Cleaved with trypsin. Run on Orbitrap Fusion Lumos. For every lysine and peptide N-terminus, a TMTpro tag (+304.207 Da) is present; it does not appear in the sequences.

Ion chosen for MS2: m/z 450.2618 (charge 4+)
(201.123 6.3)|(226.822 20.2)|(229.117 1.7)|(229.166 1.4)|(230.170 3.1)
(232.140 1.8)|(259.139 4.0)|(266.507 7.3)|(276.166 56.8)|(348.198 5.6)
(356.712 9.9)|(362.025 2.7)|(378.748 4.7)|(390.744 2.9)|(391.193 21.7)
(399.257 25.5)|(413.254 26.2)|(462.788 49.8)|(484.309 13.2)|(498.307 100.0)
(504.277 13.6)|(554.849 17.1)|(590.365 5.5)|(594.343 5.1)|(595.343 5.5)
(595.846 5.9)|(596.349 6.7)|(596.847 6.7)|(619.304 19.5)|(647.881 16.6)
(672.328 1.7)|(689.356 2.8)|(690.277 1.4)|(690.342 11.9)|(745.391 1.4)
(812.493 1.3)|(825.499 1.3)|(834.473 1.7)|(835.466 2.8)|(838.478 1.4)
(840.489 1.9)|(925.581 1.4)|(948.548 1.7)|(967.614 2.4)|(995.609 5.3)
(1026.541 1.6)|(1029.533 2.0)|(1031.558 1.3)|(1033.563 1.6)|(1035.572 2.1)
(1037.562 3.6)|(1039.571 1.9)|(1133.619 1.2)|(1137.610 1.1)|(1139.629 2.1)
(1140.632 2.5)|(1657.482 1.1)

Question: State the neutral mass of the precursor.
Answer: 1797.018 Da, the result of (m/z minus 1.00728) times 4.

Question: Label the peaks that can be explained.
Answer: 201.123 DI-CO internal | 229.117 DI internal | 259.139 y2-NH3 | 276.166 y2 | 348.198 b3-NH3++ | 356.712 b3++ | 391.193 y3 | 413.254 b4++ | 462.788 b5++ | 498.307 b6++ | 504.277 y4 | 554.849 b7++ | 590.365 b8++ | 619.304 y5 | 647.881 b9++ | 672.328 y6-H2O | 690.342 y6 | 825.499 b4 | 967.614 a6 | 995.609 b6

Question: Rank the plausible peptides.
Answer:
#1 RHNIVAIADIDTR [high]

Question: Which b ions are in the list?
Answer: b3, b4, b5, b6, b7, b8 and b9.

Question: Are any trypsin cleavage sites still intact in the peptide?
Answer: The count is 1, after R1.